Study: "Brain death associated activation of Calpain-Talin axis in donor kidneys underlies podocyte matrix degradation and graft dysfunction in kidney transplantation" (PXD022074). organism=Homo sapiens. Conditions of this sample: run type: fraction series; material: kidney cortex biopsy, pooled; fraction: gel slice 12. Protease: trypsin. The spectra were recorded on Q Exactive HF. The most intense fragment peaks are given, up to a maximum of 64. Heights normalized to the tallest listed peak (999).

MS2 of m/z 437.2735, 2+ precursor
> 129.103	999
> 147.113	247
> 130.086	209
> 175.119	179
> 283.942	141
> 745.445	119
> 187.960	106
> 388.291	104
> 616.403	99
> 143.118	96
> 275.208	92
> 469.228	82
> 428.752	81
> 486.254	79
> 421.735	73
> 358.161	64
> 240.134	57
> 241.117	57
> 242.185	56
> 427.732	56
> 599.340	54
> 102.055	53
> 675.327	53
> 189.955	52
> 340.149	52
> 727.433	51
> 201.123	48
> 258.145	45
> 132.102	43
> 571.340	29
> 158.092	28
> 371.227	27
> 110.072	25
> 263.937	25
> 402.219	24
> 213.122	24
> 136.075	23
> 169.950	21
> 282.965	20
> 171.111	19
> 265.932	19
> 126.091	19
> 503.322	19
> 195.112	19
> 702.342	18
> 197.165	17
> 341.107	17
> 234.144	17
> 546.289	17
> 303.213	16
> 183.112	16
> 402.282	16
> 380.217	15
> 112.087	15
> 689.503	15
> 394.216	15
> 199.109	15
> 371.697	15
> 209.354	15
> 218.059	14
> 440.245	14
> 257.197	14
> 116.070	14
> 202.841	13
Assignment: KEIDIKK (99%)
Elemental formula: C39H72N10O12; Share of listed intensity explained: 62%; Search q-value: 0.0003; Stretches of unproven order: none
Assignments: 102.055 immonium E | 129.103 y1-H2O | 130.086 y1-NH3 | 147.113 y1 | 240.134 b2-H2O | 241.117 b2-NH3 | 257.197 y2-H2O | 258.145 b2 | 275.208 y2 | 340.149 int. EID-H2O | 358.161 int. EID | 371.227 b3 | 388.291 y3 | 469.228 b4-NH3 | 486.254 b4 | 503.322 y4 | 599.340 b5 | 616.403 y5 | 727.433 b6 | 745.445 y6